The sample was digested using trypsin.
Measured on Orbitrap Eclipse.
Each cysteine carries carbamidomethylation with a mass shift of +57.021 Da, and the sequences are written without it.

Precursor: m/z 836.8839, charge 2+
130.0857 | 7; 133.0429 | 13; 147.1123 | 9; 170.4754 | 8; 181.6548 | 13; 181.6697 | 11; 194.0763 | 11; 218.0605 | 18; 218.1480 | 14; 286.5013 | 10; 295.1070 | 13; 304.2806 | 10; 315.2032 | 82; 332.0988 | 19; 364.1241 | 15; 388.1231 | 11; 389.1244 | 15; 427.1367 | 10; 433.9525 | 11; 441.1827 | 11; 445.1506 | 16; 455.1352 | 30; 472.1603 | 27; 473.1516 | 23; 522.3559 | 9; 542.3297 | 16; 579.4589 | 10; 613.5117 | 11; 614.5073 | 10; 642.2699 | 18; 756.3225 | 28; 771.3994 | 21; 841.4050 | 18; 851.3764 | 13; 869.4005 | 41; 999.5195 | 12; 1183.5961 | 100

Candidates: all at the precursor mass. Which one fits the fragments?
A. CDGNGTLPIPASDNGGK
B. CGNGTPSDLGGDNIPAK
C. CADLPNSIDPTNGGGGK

B
Matched b and y ion counts: 1 for A, 10 for B and 1 for C.

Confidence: very strong, 99%
Fragment matches: 130.0857 (y1-NH3), 133.0429 (a1), 147.1123 (y1), 218.0605 (b2), 218.1480 (y2), 315.2032 (y3), 332.0988 (b3), 389.1244 (b4), 472.1603 (b5-H2O), 473.1516 (b5-NH3), 542.3297 (y5), 771.3994 (y8), 999.5195 (y10), 1183.5961 (y12)